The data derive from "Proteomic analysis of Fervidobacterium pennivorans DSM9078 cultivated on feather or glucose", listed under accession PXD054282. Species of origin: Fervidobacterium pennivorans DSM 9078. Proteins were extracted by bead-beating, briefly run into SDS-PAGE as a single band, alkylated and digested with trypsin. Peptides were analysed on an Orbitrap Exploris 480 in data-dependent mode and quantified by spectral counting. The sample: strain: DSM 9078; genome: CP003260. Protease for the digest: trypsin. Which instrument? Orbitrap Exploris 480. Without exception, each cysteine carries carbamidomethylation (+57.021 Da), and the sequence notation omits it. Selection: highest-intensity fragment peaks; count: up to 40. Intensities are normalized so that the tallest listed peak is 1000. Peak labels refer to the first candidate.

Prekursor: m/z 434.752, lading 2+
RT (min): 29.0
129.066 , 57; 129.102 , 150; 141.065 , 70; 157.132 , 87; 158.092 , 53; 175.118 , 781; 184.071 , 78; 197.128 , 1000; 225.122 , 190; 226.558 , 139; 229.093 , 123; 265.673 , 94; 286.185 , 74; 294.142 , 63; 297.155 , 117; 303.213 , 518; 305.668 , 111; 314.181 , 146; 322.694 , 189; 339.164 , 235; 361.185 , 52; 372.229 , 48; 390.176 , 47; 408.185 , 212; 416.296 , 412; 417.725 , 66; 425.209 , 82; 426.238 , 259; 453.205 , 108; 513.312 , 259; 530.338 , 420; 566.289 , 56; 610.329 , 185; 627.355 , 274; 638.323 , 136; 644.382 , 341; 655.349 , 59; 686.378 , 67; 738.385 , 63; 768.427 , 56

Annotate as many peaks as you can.
175.118 = y1; 303.213 = y2; 416.296 = y3; 530.338 = y4; 265.673 = y4++; 644.382 = y5; 322.694 = y5++; 225.122 = b2; 339.164 = b3; 453.205 = b4; 566.289 = b5; 158.092 = y1-NH3; 286.185 = y2-NH3; 513.312 = y4-NH3; 627.355 = y5-NH3; 314.181 = y5-NH3++; 197.128 = a2; 425.209 = a4; 426.238 = precursor-NH3++; 229.093 = int(NN)

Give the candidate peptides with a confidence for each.
[-17.0265]-QLNNLKR [firm]

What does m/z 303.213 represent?
mz=303.213; ion=y2; description=the last 2 residues (KR), charge 1+

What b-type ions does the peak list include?
b2, b3, b4 and b5.